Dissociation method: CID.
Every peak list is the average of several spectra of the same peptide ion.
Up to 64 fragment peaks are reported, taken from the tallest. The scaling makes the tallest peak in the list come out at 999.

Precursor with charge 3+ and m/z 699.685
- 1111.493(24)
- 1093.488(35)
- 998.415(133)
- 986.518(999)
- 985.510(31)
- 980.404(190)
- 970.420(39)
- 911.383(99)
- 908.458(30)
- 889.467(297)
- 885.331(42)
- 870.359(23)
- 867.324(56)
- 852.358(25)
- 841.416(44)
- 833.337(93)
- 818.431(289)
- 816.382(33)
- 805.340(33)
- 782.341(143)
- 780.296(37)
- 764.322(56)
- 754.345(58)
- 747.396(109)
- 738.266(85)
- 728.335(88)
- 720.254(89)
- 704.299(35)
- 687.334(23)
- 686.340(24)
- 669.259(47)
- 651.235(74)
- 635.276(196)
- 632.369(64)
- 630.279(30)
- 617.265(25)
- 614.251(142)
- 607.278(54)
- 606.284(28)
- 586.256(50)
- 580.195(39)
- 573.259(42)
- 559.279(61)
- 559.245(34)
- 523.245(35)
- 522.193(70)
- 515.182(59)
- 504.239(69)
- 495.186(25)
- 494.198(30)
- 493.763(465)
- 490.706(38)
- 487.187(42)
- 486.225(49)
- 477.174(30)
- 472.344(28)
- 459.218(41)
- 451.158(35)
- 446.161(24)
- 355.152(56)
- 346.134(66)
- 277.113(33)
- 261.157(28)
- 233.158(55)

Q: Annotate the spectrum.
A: {"y4": 472.344, "y5": 632.369, "y6": 747.396, "y7": 818.431, "y8": 889.467, "y9": 986.518, "y9^2+": 493.763, "b2": 261.157, "b5": 504.239, "b6": 635.276, "b7": 782.341, "b8": 911.383, "b9": 998.415, "b10": 1111.493, "b5-18": 486.225, "b6-18": 617.265, "b9-18": 980.404, "b10-18": 1093.488, "a2": 233.158, "a6": 607.278, "a7": 754.345, "a9": 970.420, "internal FE": 277.113, "internal PAAD": 355.152, "internal ADC[+57.0215]V": 446.161, "internal GDMF": 451.158, "internal MFES": 495.186, "internal PAADC[+57.0215]": 515.182, "internal PAADC[+57.0215]V": 614.251}

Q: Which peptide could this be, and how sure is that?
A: FIAGDMFESIPAADC[+57.0215]VLLK
Confidence: near certain